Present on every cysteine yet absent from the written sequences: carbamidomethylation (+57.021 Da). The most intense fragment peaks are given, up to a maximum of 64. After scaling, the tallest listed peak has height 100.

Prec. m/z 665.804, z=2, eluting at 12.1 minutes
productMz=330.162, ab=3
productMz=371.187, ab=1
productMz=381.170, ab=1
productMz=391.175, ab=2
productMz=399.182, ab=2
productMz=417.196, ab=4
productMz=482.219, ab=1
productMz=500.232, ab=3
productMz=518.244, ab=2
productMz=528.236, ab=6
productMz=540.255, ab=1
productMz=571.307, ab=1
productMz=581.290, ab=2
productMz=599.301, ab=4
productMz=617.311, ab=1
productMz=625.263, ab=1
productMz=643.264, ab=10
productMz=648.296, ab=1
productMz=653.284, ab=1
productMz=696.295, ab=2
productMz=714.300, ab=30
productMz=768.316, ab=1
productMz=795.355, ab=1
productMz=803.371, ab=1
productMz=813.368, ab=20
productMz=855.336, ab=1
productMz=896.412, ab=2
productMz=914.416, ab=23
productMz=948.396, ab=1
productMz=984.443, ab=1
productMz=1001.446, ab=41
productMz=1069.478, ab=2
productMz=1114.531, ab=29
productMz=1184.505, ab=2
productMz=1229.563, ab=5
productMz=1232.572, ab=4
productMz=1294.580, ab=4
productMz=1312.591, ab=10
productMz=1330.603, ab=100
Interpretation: TDLSTVADHEDK
Posterior probability: 0.99
Molecular formula: C54H87N15O24 | Explained intensity: 90% | Bonds covered: 11 of 11 | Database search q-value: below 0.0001 | Species: Periconia digitata | Precursor neutral mass: 1329.593 Da | Order not fixed by the main ion series: none
Labelled peaks: b3 = 330.162, y3 = 391.175, b4-H2O = 399.182, b4 = 417.196, b5-H2O = 500.232, b5 = 518.244, y4 = 528.236, b6-H2O = 599.301, b6 = 617.311, y5-H2O = 625.263, y5 = 643.264, y6-H2O = 696.295, y6 = 714.300, y7-H2O = 795.355, b8 = 803.371, y7 = 813.368, y8-H2O = 896.412, y8 = 914.416, y9 = 1001.446, b10 = 1069.478, y10 = 1114.531, b11 = 1184.505, y11 = 1229.563, prec = 1330.603

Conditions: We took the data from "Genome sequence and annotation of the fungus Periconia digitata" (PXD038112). The biological material was derived from Periconia digitata. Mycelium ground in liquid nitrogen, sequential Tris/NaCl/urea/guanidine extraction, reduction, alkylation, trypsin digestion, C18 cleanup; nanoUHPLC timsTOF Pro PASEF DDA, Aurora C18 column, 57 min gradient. Sample details: strain: Y3 (CNCM I-4278); material: mycelium. The peptides result from digestion with trypsin. Source instrument: timsTOF Pro.